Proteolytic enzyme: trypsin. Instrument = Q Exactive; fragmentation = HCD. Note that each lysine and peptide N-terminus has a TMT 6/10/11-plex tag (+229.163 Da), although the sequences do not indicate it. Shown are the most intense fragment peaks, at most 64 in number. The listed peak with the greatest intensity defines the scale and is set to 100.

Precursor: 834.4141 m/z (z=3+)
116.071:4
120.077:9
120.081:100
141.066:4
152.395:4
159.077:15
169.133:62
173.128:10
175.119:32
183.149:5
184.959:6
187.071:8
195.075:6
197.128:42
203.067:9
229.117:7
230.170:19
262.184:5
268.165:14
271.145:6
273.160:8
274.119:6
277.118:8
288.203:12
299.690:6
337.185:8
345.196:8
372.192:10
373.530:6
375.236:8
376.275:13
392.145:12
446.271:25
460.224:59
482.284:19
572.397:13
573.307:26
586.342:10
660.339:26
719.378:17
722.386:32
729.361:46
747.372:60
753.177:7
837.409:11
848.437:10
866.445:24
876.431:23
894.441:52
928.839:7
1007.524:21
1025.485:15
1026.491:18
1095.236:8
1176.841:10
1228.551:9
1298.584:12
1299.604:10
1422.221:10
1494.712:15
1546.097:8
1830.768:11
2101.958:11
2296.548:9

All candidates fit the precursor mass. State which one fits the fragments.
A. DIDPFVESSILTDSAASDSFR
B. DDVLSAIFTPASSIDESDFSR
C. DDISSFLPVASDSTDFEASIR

C, i.e. DDISSFLPVASDSTDFEASIR. The number of matched b and y ions is 3 for A, 3 for B and 16 for C.

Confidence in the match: 99%
Fragment annotation: y1 at 175.119 | y2 at 288.203 | y3 at 375.236 | y4 at 446.271 | y6 at 722.386 | y7 at 837.409 | y9 at 1025.485 | y12 at 1298.584 | y14 at 1494.712 | b1 at 345.196 | b2 at 460.224 | b3 at 573.307 | b4 at 660.339 | b5 at 747.372 | b6 at 894.441 | b7 at 1007.524 | b5-H2O at 729.361 | b6-H2O at 876.431 | a5 at 719.378 | a6 at 866.445 | int. AS-H2O at 141.066 | int. AS at 159.077 | int. PV-CO at 169.133 | int. PV at 197.128 | int. SD at 203.067 | int. DI at 229.117 | int. PVA at 268.165 | int. FE at 277.118 | int. DFE at 392.145 | imm. F at 120.081 | tag ion at 230.170 | y9 M+1 at 1026.491